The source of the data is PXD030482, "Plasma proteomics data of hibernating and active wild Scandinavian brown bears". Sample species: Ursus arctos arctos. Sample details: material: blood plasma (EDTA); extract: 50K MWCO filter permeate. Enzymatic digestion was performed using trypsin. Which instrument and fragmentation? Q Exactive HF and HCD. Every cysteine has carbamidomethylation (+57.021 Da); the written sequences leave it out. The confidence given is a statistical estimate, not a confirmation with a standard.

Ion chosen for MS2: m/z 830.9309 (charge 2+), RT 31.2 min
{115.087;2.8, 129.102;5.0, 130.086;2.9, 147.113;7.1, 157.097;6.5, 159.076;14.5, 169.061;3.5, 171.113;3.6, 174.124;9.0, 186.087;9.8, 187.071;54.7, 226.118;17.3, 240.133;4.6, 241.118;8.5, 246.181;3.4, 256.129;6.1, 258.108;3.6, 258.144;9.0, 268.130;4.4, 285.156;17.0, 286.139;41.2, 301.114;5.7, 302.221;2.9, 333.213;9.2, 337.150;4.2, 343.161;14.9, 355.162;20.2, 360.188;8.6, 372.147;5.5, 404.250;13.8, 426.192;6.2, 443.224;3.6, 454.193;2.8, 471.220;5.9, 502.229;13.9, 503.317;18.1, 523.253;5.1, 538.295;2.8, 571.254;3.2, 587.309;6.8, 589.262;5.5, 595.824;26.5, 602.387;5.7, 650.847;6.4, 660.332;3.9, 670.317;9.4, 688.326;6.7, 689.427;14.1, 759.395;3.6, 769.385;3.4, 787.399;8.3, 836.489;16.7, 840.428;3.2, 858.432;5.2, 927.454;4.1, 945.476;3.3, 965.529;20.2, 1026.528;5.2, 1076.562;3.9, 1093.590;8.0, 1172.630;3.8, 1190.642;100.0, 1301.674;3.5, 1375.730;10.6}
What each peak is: [(147.113, "y1"), (246.181, "y2"), (333.213, "y3"), (404.250, "y4"), (503.317, "y5"), (602.387, "y6"), (836.489, "y8"), (965.529, "y9"), (1093.590, "y10"), (1190.642, "y11"), (595.824, "y11^2"), (1375.730, "y13"), (187.071, "b2"), (286.139, "b3"), (343.161, "b4"), (471.220, "b5"), (129.102, "y1-18"), (130.086, "y1-17"), (1076.562, "y10-17"), (538.295, "y10-18^2"), (1172.630, "y11-18"), (587.309, "y11-17^2"), (1301.674, "y12-17"), (650.847, "y12-18^2"), (169.061, "b2-18"), (268.130, "b3-18"), (454.193, "b5-17"), (159.076, "a2"), (258.144, "a3"), (443.224, "a5"), (157.097, "VG internal"), (171.113, "AV internal"), (186.087, "GQ internal"), (226.118, "QP internal"), (258.108, "QE internal"), (285.156, "VGQ internal"), (337.150, "PQE-18 internal"), (355.162, "PQE internal"), (502.229, "PQEF internal"), (589.262, "PQEFS internal"), (688.326, "PQEFSV internal")]
Possible sequences:
  DAVGQPQEFSVVASVK (confidence 0.99)
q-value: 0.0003
Neutral mass: 1659.847 Da
Order taken from the database: D1-A2, F9-S10